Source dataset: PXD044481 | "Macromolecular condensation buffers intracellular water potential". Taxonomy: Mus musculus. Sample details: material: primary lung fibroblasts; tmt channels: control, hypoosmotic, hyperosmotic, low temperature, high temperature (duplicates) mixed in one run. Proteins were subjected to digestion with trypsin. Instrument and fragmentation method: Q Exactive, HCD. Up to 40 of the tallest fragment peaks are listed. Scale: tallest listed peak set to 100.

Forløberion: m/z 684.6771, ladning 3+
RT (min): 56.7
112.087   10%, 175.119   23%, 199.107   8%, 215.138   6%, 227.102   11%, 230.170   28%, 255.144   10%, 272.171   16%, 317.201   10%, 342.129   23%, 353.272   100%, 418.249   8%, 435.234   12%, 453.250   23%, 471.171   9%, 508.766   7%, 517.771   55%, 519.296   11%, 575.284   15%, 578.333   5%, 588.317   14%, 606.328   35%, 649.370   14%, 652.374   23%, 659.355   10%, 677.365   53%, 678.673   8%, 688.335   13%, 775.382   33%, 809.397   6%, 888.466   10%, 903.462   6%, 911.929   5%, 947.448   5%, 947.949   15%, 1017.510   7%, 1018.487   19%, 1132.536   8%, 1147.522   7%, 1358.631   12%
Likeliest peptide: [TMT6plex]-STTSAPEDEISNRYPR [very high, 99%]
Mods: a TMT 6/10/11-plex tag on the N-terminus; Theoretical neutral mass: 2051.0123 Da; Mass error: -1.4 ppm; Intensity explained: 78%; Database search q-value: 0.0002; Organism: Mus musculus; Observed mass: 2051.009 Da; Residues whose order the peaks leave open: P6-E7, I10-R13
Explained peaks:
112.087   10% imm(R-NH3), 175.119   23% y(1), 199.107   8% int PE-CO, 215.138   6% ?, 227.102   11% int PE, 230.170   28% intact tag, 255.144   10% y(2)-NH3, 272.171   16% y(2), 317.201   10% b(1), 342.129   23% int PED, 353.272   100% ?, 418.249   8% b(2), 435.234   12% y(3), 453.250   23% y(7)++, 471.171   9% int PEDE, 508.766   7% y(8)-H2O++, 517.771   55% y(8)++, 519.296   11% b(3), 575.284   15% y(9)++, 578.333   5% a(4), 588.317   14% b(4)-H2O, 606.328   35% b(4), 649.370   14% a(5), 652.374   23% ?, 659.355   10% b(5)-H2O, 677.365   53% b(5), 678.673   8% precursor-H2O+++, 688.335   13% y(11)++, 775.382   33% y(6)-NH3, 809.397   6% b(13)++, 888.466   10% y(7)-NH3, 903.462   6% b(7), 911.929   5% ?, 947.448   5% ?, 947.949   15% ?, 1017.510   7% y(8)-NH3, 1018.487   19% b(8), 1132.536   8% y(9)-NH3, 1147.522   7% b(9), 1358.631   12% y(11)-NH3